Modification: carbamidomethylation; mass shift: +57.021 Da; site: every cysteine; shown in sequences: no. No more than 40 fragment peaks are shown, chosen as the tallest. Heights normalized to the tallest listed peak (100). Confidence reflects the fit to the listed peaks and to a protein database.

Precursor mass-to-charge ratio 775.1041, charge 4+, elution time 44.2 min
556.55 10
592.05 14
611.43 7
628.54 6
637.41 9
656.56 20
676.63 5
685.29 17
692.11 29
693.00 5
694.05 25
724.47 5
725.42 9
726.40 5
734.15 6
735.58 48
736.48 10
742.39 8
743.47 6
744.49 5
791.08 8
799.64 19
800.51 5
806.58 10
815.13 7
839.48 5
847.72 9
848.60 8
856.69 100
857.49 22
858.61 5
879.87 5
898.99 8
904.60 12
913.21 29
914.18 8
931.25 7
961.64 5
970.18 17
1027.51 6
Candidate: AGGSN(+0.98)GSNNGNNNNLNQSAEAGSIENPGKPGR - 25% / AGGSNGSNN(+0.98)GNNNNLNQSAEAGSIENPGKPGR - 25% / AGGSNGSNNGNNN(+0.98)NLNQSAEAGSIENPGKPGR - 10% / AGGSNGSNNGN(+0.98)NNNLNQSAEAGSIENPGKPGR - 5%
The site of the modification is ambiguous.
Fragment assignments (first sequence):
856.69,y17^2+
735.58,y15^2+
913.21,y18^2+
692.11,y14^2+
656.56,y13^2+
799.64,y16^2+
970.18,y19^2+
685.29,y20^3+
592.05,y12^2+
556.55,y11^2+
637.41,b14^2+
725.42,y7
611.43,y6
931.25,b11
726.40,y7 M+1

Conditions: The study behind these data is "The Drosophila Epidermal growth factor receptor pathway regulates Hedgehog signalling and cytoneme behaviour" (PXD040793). Sample from Drosophila melanogaster. Sample conditions: material: whole larvae; genotype: act-Gal4, Gal80ts > UAS-Ihog-RFP; treatment: RFP-Trap pull-down of Ihog-RFP; time: 18 h transgene expression; extract: RFP-Trap immunoprecipitate. Enzyme used for proteolysis: trypsin. These are CID spectra acquired on LTQ Orbitrap Velos. Expect fragment mass errors of up to 0.5 m/z.